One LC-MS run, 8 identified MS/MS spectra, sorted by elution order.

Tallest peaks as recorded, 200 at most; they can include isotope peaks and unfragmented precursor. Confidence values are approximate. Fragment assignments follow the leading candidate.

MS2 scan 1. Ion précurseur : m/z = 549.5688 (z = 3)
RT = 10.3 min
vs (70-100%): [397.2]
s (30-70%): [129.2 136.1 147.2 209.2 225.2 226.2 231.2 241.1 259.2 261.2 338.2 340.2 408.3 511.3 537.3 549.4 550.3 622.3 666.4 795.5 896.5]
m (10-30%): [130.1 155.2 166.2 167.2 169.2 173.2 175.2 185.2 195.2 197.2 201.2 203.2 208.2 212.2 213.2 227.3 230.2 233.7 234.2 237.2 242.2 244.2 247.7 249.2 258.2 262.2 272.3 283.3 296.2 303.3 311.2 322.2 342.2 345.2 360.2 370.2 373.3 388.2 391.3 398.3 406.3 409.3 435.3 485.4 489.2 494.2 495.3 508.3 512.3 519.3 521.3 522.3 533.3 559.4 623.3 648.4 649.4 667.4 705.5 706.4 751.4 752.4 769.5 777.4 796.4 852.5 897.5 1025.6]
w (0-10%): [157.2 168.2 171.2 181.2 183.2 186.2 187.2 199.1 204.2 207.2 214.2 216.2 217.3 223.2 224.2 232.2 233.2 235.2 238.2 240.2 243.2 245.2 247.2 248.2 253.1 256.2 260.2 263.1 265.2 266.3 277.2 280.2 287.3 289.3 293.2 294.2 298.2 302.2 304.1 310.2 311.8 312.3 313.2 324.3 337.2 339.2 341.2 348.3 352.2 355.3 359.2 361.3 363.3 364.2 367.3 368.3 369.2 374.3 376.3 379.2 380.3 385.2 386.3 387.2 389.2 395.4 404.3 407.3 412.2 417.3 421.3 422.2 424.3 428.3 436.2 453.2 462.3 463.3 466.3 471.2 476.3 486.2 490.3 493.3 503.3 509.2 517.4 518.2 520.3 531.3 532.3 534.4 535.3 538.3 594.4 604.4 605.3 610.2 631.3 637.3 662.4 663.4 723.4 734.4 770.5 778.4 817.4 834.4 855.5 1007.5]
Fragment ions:
m/z 147.2: y(1)+ +K
m/z 261.2: y(2)+ +N
m/z 408.3: y(3)+ +F
m/z 537.3: y(4)+ +E
m/z 666.4: y(5)+ +E
m/z 795.5: y(6)+ +E
m/z 896.5: y(7)+ +T
m/z 1025.6: y(8)+ +E
m/z 225.2: b(2)+ +SH
m/z 340.2: b(3)+ +D
m/z 397.2: b(4)+ +G
m/z 494.2: b(5)+ +P
m/z 622.3: b(6)+ +Q
m/z 751.4: b(7)+ +E
m/z 376.3: b(7)++
m/z 852.5: b(8)+ +T
m/z 129.2: y(1)-H2O+
m/z 244.2: y(2)-NH3+
m/z 391.3: y(3)-NH3+
m/z 519.3: y(4)-H2O+
m/z 648.4: y(5)-H2O+
m/z 777.4: y(6)-H2O+
m/z 207.2: b(2)-H2O+
m/z 322.2: b(3)-H2O+
m/z 379.2: b(4)-H2O+
m/z 476.3: b(5)-H2O+
m/z 197.2: a(2)+
m/z 398.3: b(4)+ isotope
m/z 409.3: y(3)+ isotope
m/z 538.3: y(4)+ isotope
m/z 623.3: b(6)+ isotope
m/z 667.4: y(5)+ isotope
m/z 752.4: b(7)+ isotope
m/z 796.4: y(6)+ isotope
m/z 897.5: y(7)+ isotope
Assignment: SHDGPQETEEEFNK
Conf.: 99%
Theoretical neutral mass: 1645.6856 Da
Mass error: -0.6 ppm
Explained intensity: 32%
Cleavages seen: 12 of 13
Neutral mass: 1645.685 Da
Order not shown by the fragments: S1-H2

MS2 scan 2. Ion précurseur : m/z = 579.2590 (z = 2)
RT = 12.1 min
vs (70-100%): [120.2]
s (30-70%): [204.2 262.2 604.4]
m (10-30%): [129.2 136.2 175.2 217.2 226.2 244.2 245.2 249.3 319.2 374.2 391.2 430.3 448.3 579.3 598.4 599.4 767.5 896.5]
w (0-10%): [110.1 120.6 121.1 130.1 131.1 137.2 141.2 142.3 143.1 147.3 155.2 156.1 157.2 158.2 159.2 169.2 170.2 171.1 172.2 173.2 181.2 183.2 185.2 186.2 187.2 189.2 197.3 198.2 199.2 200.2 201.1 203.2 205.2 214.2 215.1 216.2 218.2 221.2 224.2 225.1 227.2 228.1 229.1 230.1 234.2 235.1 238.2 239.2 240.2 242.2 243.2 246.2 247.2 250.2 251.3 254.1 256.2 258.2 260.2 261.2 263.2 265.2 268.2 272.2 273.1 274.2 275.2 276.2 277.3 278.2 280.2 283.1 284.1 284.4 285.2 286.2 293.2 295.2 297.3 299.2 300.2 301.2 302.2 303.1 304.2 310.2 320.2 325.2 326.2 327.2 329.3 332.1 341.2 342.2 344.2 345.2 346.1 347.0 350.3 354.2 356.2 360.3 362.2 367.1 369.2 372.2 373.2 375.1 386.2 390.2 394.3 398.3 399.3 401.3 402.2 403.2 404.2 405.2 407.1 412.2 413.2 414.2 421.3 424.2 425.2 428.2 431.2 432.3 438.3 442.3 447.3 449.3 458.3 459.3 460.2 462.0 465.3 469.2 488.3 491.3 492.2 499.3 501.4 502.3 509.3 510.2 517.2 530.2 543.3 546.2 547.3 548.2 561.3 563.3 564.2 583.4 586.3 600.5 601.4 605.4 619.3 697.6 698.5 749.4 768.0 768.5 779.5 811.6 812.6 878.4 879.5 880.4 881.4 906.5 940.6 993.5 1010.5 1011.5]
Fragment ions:
m/z 147.3: y(1)+ +K
m/z 204.2: y(2)+ +G
m/z 319.2: y(3)+ +D
m/z 448.3: y(4)+ +E
m/z 547.3: y(5)+ +V
m/z 604.4: y(6)+ +G
m/z 767.5: y(7)+ +Y
m/z 896.5: y(8)+ +E
m/z 1010.5: y(9)+ +N
m/z 262.2: b(2)+ +FN
m/z 391.2: b(3)+ +E
m/z 129.2: y(1)-H2O+
m/z 186.2: y(2)-H2O+
m/z 301.2: y(3)-H2O+
m/z 430.3: y(4)-H2O+
m/z 586.3: y(6)-H2O+
m/z 749.4: y(7)-H2O+
m/z 244.2: b(2)-H2O+
m/z 245.2: b(2)-NH3+
m/z 373.2: b(3)-H2O+
m/z 374.2: b(3)-NH3+
m/z 234.2: a(2)+
m/z 136.2: imm Y
m/z 375.1: b(3)-NH3+ isotope
m/z 449.3: y(4)+ isotope
m/z 548.2: y(5)+ isotope
m/z 605.4: y(6)+ isotope
Assignment: FNEYGVEDGK
Conf.: 99%
Theoretical neutral mass: 1156.5037 Da
Mass error: -0.2 ppm
Explained intensity: 36%
Cleavages seen: 9 of 9
Neutral mass: 1156.503 Da
Order not shown by the fragments: none

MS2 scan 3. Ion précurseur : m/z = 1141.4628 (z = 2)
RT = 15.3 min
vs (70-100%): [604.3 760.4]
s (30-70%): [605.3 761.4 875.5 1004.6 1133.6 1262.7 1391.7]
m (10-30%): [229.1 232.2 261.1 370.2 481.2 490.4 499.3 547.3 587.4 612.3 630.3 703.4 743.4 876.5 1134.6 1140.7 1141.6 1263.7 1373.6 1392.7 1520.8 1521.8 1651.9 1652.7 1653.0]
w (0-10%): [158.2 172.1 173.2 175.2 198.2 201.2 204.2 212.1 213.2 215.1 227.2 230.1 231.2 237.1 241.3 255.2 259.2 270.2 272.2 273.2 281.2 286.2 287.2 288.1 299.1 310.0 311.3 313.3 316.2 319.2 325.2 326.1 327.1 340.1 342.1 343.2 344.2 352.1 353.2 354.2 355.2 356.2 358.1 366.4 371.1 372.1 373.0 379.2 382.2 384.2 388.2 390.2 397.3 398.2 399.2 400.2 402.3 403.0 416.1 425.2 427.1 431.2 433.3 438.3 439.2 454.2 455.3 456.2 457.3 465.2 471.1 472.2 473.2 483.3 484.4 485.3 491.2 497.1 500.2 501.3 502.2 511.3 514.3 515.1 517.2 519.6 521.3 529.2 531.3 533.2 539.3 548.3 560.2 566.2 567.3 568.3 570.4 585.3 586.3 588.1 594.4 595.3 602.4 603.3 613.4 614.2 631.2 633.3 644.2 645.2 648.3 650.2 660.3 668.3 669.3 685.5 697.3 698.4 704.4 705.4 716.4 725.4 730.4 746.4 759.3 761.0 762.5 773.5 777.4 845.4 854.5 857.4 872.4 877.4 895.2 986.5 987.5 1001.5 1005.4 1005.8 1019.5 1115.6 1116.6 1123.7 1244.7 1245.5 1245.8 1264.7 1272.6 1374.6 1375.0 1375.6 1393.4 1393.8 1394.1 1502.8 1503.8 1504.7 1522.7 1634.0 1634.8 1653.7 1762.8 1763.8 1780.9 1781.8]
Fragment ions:
m/z 175.2: y(1)+ +R
m/z 232.2: y(2)+ +G
m/z 319.2: y(3)+ +S
m/z 433.3: y(4)+ +N
m/z 490.4: y(5)+ +G
m/z 547.3: y(6)+ +G
m/z 604.3: y(7)+ +G
m/z 703.4: y(8)+ +V
m/z 760.4: y(9)+ +G
m/z 875.5: y(10)+ +D
m/z 1004.6: y(11)+ +E
m/z 1133.6: y(12)+ +E
m/z 1262.7: y(13)+ +E
m/z 1391.7: y(14)+ +E
m/z 1520.8: y(15)+ +E
m/z 1651.9: y(16)+ +M
m/z 229.1: b(2)+ +LD
m/z 286.2: b(3)+ +G
m/z 343.2: b(4)+ +G
m/z 400.2: b(5)+ +G
m/z 501.3: b(6)+ +T
m/z 630.3: b(7)+ +E
m/z 1019.5: b(10)+ +MEE
m/z 587.4: y(7)-NH3+
m/z 685.5: y(8)-H2O+
m/z 986.5: y(11)-H2O+
m/z 987.5: y(11)-NH3+
m/z 1115.6: y(12)-H2O+
m/z 1244.7: y(13)-H2O+
m/z 1373.6: y(14)-H2O+
m/z 1502.8: y(15)-H2O+
m/z 1762.8: y(17)-H2O+
m/z 483.3: b(6)-H2O+
m/z 612.3: b(7)-H2O+
m/z 743.4: b(8)-H2O+
m/z 872.4: b(9)-H2O+
m/z 1001.5: b(10)-H2O+
m/z 201.2: a(2)+
m/z 602.4: a(7)+
m/z 1503.8: b(14)-H2O+ or y(15)-NH3+
m/z 491.2: y(5)+ isotope
m/z 502.2: b(6)+ isotope
m/z 548.3: y(6)+ isotope
m/z 605.3: y(7)+ isotope
m/z 613.4: b(7)-H2O+ isotope
m/z 631.2: b(7)+ isotope
m/z 704.4: y(8)+ isotope
m/z 876.5: y(10)+ isotope
m/z 1005.4: y(11)+ isotope
m/z 1134.6: y(12)+ isotope
m/z 1245.5: y(13)-H2O+ isotope
m/z 1263.7: y(13)+ isotope
m/z 1392.7: y(14)+ isotope
m/z 1521.8: y(15)+ isotope
Assignment: LDGGGTEMEEEEEDGVGGGNSGR as its M+1 isotope
Conf.: 99%
Theoretical neutral mass: 2279.9084 Da
Explained intensity: 52%
Cleavages seen: 21 of 22
Neutral mass: 2280.911 Da (M+1 peak)
Order not shown by the fragments: L1-D2

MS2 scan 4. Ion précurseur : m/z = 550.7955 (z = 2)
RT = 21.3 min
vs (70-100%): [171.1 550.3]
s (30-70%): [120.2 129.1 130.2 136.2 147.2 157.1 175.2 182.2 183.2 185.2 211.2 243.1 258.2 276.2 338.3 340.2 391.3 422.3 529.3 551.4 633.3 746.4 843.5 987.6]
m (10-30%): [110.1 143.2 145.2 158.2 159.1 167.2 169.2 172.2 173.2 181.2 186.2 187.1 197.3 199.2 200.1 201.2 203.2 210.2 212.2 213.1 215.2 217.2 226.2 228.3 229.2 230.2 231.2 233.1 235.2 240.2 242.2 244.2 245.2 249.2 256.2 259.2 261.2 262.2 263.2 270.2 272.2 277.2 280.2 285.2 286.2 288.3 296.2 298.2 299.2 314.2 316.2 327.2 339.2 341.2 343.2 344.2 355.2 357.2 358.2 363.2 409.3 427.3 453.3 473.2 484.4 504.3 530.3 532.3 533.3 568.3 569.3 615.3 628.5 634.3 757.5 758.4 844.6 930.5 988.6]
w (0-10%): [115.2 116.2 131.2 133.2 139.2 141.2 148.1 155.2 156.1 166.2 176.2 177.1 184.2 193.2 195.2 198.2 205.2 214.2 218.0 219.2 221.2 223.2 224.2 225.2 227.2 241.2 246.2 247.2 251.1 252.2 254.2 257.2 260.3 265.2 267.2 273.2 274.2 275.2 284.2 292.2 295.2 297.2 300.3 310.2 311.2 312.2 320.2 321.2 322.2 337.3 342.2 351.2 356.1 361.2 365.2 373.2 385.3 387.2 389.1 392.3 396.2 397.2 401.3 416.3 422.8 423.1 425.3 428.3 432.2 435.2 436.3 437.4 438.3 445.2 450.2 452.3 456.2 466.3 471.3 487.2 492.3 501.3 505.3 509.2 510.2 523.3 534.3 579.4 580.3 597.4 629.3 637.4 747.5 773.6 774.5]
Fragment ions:
m/z 147.2: y(1)+ +K
m/z 276.2: y(2)+ +E
m/z 391.3: y(3)+ +D
m/z 504.3: y(4)+ +I
m/z 633.3: y(5)+ +E
m/z 746.4: y(6)+ +I
m/z 843.5: y(7)+ +P
m/z 422.3: y(7)++
m/z 930.5: y(8)+ +S
m/z 987.6: y(9)+ +G
m/z 171.1: b(2)+ +IG
m/z 258.2: b(3)+ +S
m/z 355.2: b(4)+ +P
m/z 597.4: b(6)+ +IE
m/z 129.1: y(1)-H2O+
m/z 240.2: b(3)-H2O+
m/z 337.3: b(4)-H2O+
m/z 450.2: b(5)-H2O+
m/z 579.4: b(6)-H2O+
m/z 143.2: a(2)+
m/z 392.3: y(3)+ isotope
m/z 505.3: y(4)+ isotope
m/z 634.3: y(5)+ isotope
m/z 747.5: y(6)+ isotope
m/z 844.6: y(7)+ isotope
m/z 988.6: y(9)+ isotope
Assignment: IGSPIEIDEK
Conf.: 99%
Theoretical neutral mass: 1099.5761 Da
Mass error: +0.3 ppm
Explained intensity: 23%
Cleavages seen: 9 of 9
Neutral mass: 1099.576 Da
Order not shown by the fragments: none

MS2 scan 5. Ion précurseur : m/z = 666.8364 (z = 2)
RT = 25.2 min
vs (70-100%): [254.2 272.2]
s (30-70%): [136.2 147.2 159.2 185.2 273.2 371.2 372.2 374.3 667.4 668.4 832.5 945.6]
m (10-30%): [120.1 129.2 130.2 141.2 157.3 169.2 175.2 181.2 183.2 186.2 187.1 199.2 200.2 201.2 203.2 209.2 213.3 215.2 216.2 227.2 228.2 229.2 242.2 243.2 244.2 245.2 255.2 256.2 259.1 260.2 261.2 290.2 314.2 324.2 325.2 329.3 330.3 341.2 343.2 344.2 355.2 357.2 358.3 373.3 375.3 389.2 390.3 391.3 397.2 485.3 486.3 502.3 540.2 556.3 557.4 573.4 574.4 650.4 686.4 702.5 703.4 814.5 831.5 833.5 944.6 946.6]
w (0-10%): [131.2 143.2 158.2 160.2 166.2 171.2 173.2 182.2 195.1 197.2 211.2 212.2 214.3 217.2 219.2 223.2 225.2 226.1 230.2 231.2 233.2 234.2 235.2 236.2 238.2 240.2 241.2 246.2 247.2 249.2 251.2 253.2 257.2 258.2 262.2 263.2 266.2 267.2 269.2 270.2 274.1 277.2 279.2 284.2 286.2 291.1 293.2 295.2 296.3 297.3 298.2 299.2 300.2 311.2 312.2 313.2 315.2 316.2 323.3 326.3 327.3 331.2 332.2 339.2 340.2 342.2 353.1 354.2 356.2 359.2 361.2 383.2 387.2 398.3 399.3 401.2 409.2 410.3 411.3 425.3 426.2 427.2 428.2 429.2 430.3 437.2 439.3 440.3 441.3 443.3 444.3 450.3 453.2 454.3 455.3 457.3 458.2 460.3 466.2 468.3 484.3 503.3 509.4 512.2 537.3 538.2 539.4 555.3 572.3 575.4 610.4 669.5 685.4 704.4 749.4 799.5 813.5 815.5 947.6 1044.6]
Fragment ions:
m/z 147.2: y(1)+ +K
m/z 260.2: y(2)+ +L
m/z 374.3: y(3)+ +N
m/z 573.4: y(5)+ +AQ
m/z 702.5: y(6)+ +E
m/z 831.5: y(7)+ +E
m/z 944.6: y(8)+ +I
m/z 203.2: b(2)+ +DS
m/z 290.2: b(3)+ +S
m/z 389.2: b(4)+ +V
m/z 129.2: y(1)-H2O+
m/z 685.4: y(6)-NH3+
m/z 185.2: b(2)-H2O+
m/z 272.2: b(3)-H2O+
m/z 371.2: b(4)-H2O+
m/z 175.2: a(2)+
m/z 485.3: y(4)-NH3+ or b(5)-NH3+
m/z 502.3: b(5)+ or y(4)+
Assignment: DSSVIEEAQNLK
Conf.: 99%
Theoretical neutral mass: 1331.6569 Da
Mass error: +1.0 ppm
Explained intensity: 20%
Cleavages seen: 9 of 11
Neutral mass: 1331.658 Da
Order not shown by the fragments: D1-S2, A8-Q9

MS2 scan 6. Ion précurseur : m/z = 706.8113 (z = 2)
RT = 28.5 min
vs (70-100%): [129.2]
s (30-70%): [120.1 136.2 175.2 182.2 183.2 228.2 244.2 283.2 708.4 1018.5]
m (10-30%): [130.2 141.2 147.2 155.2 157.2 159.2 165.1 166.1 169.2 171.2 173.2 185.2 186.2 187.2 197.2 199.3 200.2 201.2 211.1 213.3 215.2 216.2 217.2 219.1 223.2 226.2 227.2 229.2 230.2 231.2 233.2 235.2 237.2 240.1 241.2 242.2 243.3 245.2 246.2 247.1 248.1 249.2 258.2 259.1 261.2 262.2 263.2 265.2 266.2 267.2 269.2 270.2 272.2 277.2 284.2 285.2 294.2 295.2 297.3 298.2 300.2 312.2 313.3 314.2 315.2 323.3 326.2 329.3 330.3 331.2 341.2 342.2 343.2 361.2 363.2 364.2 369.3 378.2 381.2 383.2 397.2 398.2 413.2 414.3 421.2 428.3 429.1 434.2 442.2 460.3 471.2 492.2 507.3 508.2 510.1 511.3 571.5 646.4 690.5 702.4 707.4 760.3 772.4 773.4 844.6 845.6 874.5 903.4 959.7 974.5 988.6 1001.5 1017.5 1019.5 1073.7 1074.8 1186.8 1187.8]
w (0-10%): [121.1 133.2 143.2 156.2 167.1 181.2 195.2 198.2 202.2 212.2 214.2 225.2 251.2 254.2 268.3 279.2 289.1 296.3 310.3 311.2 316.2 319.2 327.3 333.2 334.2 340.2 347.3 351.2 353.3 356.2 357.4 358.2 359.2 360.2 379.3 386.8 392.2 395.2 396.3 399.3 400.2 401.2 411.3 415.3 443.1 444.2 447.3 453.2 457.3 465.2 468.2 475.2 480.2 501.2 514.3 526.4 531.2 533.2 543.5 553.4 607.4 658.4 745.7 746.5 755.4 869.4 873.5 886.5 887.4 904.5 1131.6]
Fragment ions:
m/z 182.2: y(1)+ +Y
m/z 283.2: y(2)+ +T
m/z 396.3: y(3)+ +I
m/z 266.2: b(2)+ +HK
m/z 381.2: b(3)+ +D
m/z 772.4: b(6)+ +EFD
m/z 1017.5: b(8)+ +MN
m/z 248.1: b(2)-H2O+
m/z 249.2: b(2)-NH3+
m/z 363.2: b(3)-H2O+
m/z 364.2: b(3)-NH3+
m/z 353.3: a(3)+
m/z 510.1: b(4)+ or y(4)+
m/z 903.4: y(7)+ or b(7)+
m/z 120.1: imm F
m/z 136.2: imm Y
Assignment: HKDEFDMNITY
Conf.: 85%
Theoretical neutral mass: 1411.6078 Da
Mass error: +0.2 ppm
Explained intensity: 13%
Cleavages seen: 6 of 10
Neutral mass: 1411.608 Da
Order not shown by the fragments: H1-K2, E4-D6, M7-N8

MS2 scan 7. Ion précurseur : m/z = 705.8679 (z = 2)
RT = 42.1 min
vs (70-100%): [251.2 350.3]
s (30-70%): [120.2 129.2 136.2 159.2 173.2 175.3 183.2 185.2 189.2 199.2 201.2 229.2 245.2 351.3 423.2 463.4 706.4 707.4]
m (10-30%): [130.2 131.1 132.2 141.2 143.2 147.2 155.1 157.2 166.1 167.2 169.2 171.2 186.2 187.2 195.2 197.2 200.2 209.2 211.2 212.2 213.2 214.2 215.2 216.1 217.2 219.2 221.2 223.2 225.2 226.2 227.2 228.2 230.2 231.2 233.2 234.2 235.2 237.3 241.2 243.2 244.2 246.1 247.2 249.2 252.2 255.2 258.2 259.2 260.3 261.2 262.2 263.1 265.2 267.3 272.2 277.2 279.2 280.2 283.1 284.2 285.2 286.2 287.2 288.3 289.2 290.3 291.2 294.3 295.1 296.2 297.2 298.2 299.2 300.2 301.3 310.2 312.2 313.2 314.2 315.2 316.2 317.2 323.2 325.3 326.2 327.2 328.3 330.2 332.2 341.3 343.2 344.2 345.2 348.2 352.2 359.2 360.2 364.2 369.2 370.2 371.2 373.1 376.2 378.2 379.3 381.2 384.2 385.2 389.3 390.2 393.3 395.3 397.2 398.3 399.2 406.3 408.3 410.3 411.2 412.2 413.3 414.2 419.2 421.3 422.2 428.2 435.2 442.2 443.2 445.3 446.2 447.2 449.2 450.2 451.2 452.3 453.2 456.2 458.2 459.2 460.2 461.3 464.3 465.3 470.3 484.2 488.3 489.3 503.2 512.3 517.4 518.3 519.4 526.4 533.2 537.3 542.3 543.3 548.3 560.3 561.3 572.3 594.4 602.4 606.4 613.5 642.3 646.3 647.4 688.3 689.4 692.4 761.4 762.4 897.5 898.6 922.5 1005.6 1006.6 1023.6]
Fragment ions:
m/z 132.2: y(1)+ +L
m/z 189.2: y(2)+ +G
m/z 290.3: y(3)+ +T
m/z 389.3: y(4)+ +V
m/z 251.2: b(2)+ +IH
m/z 350.3: b(3)+ +V
m/z 463.4: b(4)+ +L
m/z 171.2: y(2)-H2O+
m/z 233.2: b(2)-H2O+
m/z 223.2: a(2)+
Assignment: IHVLPMDDTVTGL
Conf.: 90%
Theoretical neutral mass: 1409.7225 Da
Mass error: -0.9 ppm
Explained intensity: 11%
Cleavages seen: 7 of 12
Neutral mass: 1409.721 Da
Order not shown by the fragments: I1-H2, P5-T9

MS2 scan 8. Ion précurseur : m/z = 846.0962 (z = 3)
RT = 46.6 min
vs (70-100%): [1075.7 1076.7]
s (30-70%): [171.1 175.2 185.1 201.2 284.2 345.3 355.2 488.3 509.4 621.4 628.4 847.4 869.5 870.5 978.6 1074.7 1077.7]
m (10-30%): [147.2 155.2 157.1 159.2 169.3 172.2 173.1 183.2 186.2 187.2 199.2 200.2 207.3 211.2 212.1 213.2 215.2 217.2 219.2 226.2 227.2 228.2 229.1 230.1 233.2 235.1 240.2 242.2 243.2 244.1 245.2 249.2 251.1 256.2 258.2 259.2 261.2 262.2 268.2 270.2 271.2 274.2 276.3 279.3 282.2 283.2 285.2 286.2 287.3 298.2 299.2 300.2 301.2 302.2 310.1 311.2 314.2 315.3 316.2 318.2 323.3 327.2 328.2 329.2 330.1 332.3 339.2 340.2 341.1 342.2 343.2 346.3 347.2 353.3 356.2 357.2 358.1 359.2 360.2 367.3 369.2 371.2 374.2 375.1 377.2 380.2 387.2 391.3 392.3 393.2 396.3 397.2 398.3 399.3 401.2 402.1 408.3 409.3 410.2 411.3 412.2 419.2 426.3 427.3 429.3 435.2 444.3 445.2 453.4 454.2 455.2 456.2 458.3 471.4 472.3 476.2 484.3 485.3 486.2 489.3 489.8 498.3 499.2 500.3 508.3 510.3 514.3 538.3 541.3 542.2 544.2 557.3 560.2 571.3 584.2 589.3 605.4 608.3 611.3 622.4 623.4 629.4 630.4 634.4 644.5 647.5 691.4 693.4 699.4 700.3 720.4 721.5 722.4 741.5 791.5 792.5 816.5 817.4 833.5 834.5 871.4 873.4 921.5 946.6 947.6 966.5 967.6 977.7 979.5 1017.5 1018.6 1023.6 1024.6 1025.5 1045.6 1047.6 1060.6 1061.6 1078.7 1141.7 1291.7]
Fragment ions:
m/z 175.2: y(1)+ +R
m/z 409.3: y(3)+ +SF
m/z 508.3: y(4)+ +V
m/z 621.4: y(5)+ +I
m/z 720.4: y(6)+ +V
m/z 791.5: y(7)+ +A
m/z 977.7: y(9)+ +GE
m/z 1074.7: y(10)+ +P
m/z 258.2: b(2)+ +KE
m/z 444.3: b(4)+ +DA
m/z 541.3: b(5)+ +P
m/z 628.4: b(6)+ +S
m/z 741.5: b(7)+ +L
m/z 869.5: b(8)+ +Q
m/z 240.2: b(2)-H2O+
m/z 355.2: b(3)-H2O+
m/z 345.3: a(3)+
Assignment: KEDAPSLQFAASSEPGEAVIVSFR as its M+1 isotope
Conf.: 99%
Theoretical neutral mass: 2534.2653 Da
Explained intensity: 13%
Cleavages seen: 14 of 23
Neutral mass: 2535.267 Da (M+1 peak)
Order not shown by the fragments: K1-E2, D3-A4, F9-E14, G16-E17, S22-F23

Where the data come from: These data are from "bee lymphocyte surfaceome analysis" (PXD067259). The material is from Apis mellifera. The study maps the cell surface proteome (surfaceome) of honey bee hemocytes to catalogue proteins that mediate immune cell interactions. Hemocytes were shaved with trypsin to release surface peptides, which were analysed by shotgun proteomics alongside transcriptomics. Sample conditions: material: hemocytes; extract: cell-surface tryptic shaving peptides. For digestion, trypsin was used. Instrument and fragmentation method: Orbitrap Exploris 240, HCD. The fragment scans are low resolution (about ±0.5 m/z).